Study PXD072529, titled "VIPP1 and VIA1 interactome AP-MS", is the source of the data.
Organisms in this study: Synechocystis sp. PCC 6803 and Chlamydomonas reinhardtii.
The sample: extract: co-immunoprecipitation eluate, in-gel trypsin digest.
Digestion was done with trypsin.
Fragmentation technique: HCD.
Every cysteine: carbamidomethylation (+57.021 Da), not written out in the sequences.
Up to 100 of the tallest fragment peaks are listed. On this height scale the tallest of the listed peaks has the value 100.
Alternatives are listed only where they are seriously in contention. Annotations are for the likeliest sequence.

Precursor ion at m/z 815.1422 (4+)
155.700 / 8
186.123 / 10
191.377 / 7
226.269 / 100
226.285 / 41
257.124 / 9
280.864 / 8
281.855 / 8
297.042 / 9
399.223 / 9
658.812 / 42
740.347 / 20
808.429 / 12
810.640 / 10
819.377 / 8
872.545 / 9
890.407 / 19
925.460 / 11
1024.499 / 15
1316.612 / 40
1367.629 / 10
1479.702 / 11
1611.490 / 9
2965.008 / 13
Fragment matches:
658.812  y12^2+
1316.612  y12
740.347  y13^2+
890.407  y8
1024.499  b10
808.429  b8
1479.702  b14
186.123  a2
810.640  parent-18^4+
257.124  int(QQ)
819.377  y7
Ranked matches:
1) NVLSHGSISEQQQALDAYPSELAEFHSSGR (prob. 0.60)
Observed mass: 3256.540 Da